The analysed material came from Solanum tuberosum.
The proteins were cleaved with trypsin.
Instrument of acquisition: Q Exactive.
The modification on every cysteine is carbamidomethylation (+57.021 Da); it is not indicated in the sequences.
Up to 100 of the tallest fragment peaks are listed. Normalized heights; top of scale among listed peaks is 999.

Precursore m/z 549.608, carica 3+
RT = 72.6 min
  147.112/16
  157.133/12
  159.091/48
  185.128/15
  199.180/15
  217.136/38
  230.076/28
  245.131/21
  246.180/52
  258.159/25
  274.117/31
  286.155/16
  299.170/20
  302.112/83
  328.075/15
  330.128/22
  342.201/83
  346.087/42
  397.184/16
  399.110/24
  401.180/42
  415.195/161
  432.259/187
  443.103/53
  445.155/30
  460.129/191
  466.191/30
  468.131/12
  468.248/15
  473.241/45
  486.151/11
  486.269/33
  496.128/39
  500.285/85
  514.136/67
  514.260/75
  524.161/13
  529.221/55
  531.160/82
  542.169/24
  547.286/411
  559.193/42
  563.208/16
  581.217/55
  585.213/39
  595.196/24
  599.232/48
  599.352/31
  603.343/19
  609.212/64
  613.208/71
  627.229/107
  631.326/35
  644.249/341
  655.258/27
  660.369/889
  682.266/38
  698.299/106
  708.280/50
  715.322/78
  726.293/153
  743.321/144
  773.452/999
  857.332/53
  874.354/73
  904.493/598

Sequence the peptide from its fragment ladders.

The 3+ precursor at m/z 549.608 corresponds to a neutral mass of 1645.802 Da.

y-ion series, C-terminus onward, starting at 19.018 (water plus a proton):
y1 147.112: +128.094 = K
y2 246.180: +99.068 = V
y3 432.259: +186.079 = W
y4 547.286: +115.027 = D
y5 660.369: +113.083 = L/I
y6 773.452: +113.083 = L/I
y7 904.493: +131.041 = M
Remaining mass between the last y ion and MH+: 742.32 = an unresolved gap

With a proton (1.007) as the starting point, the b ladder from the N-terminus reads:
b2 185.128: +184.121 = maybe A + L/I; order not shown
b3 299.170: +114.042 = N
b5 529.221: +230.051 = maybe D + D
b6 644.249: +115.028 = D
b7 743.321: +99.072 = V
b8 874.354: +131.033 = M

Putting the steps together: (184.121 Da)N(230.051 Da)DVMLLDWVK. This is not a full sequence. Each L may be isoleucine.

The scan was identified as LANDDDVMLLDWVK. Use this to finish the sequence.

184.121: LA, 184.121 by calculation
230.051: DD, 230.054 by calculation
The whole peptide comes to 1645.802 Da, against 1645.802 measured.

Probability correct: 99%
Peak assignments: {"y6": 773.452, "y5": 660.369, "y7": 904.493, "y4": 547.286, "b6": 644.249, "int NDDD": 460.129, "y3": 432.259, "int LDW": 415.195, "b7-NH3": 726.293, "b7": 743.321, "b6-NH3": 627.229, "int DW": 302.112, "int LLD": 342.201, "a7": 715.322, "int LDWV": 514.260, "b8": 874.354, "b5": 529.221, "b8-NH3": 857.332, "y2": 246.180, "immonium W": 159.091, "int MLLD": 473.241, "int DWV": 401.180, "int DDD": 346.087, "int ML-CO": 217.136, "int DW-CO": 274.117, "int DDDV": 445.155, "int ND": 230.076, "int WV-CO": 258.159, "int DDV": 330.128, "int ML": 245.131, "b3": 299.170, "y1": 147.112, "int WV": 286.155, "b2": 185.128, "a2": 157.133}